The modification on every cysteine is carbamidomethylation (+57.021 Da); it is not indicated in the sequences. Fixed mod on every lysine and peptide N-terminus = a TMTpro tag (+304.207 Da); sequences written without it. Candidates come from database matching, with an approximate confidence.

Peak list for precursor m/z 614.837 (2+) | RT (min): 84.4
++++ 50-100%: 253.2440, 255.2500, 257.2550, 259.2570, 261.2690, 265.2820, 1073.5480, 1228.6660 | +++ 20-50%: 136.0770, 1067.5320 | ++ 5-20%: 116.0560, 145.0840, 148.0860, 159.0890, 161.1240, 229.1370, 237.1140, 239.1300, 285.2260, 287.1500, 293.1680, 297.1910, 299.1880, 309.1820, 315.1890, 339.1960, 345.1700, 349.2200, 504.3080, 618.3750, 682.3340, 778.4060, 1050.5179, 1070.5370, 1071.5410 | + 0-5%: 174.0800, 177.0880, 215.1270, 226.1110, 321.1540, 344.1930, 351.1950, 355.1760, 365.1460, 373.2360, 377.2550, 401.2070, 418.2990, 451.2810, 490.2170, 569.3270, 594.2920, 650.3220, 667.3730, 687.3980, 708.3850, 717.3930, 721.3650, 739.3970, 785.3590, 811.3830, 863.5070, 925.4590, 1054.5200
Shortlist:
1) LEACIYR, probability 45%
Annotation: 1228.6660: prec, 136.0770: Y immonium, 778.4060: b4, 682.3340: y5, 618.3750: b3, 418.2990: b1, 811.3830: y6, 321.1540: y2-NH3

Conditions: The sample under study is from Cricetulus griseus. Recorded for this sample: run type: fraction series; strain: CHO-K1 GS; material: cells; extract: tryptic peptides, high pH reversed-phase fraction; fraction: fraction 2. Protein cleavage by trypsin. The peptides were measured on timsTOF Pro.